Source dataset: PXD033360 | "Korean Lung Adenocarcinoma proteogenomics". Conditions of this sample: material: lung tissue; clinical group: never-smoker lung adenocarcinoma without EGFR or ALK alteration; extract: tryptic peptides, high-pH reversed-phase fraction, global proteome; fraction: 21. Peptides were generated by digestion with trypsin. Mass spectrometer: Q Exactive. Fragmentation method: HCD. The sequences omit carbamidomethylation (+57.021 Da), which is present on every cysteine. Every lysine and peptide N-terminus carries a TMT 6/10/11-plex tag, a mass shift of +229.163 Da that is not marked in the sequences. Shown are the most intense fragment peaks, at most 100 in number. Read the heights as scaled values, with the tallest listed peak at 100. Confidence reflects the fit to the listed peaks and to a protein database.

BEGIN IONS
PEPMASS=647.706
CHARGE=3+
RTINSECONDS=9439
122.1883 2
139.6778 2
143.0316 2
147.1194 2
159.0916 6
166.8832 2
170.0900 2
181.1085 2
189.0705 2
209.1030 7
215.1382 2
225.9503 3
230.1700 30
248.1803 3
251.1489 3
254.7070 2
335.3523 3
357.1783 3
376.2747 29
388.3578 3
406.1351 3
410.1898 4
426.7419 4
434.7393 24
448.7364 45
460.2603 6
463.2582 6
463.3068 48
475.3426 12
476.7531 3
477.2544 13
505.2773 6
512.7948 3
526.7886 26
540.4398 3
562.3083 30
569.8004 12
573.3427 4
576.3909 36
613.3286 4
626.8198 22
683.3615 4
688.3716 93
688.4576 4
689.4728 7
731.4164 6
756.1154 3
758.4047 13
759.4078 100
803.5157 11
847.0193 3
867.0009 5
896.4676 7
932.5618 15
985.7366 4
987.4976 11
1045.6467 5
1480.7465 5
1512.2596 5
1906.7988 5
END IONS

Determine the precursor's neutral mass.
1940.096 Da, found by subtracting 1.00728 from the m/z and multiplying the difference by 3.

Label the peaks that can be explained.
759.4078 = b5, 688.3716 = b4, 463.3068 = y2, 448.7364 = b6++, 576.3909 = y3, 230.1700 = tag ion, 376.2747 = y1, 626.8198 = b9++, 932.5618 = y6, 569.8004 = b8++, 803.5157 = y5, 209.1030 = int(AH), 896.4676 = b6, 689.4728 = y4, 460.2603 = b2, 505.2773 = b7++, 731.4164 = a5, 1045.6467 = y7, 573.3427 = b3, 683.3615 = b10++, 357.1783 = int(LEN), 251.1489 = int(HL), 181.1085 = int(AH-CO)

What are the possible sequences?
TELDAHLENLLSK
ID confidence: confident

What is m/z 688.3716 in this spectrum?
What appears at m/z 688.3716 is b4, namely the first 4 residues (TELD), charge 1+.

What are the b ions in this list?
b2, b3, b4, b5, b6, b7, b8, b9 and b10.

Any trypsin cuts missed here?
The peptide contains none.

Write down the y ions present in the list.
y1, y2, y3, y4, y5, y6 and y7.